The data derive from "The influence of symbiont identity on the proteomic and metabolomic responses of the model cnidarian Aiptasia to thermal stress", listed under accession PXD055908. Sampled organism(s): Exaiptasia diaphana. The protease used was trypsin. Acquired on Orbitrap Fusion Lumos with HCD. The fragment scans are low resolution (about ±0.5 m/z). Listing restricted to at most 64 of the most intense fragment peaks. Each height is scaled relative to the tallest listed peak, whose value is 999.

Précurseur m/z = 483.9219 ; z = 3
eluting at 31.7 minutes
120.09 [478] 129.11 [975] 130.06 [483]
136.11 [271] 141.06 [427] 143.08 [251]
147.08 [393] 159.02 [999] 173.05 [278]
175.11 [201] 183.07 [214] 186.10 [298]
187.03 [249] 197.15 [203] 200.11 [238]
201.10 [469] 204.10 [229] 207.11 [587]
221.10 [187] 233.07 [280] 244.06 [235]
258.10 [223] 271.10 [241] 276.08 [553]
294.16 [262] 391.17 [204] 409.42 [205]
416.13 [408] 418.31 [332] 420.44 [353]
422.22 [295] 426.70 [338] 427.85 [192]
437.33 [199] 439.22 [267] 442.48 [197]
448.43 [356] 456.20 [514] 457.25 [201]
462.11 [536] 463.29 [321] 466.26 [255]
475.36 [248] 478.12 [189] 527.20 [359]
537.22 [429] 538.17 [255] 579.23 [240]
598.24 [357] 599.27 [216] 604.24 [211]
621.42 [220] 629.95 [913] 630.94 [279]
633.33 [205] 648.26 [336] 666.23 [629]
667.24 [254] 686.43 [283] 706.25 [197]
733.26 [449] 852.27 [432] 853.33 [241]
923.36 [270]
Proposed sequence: no peptide assigned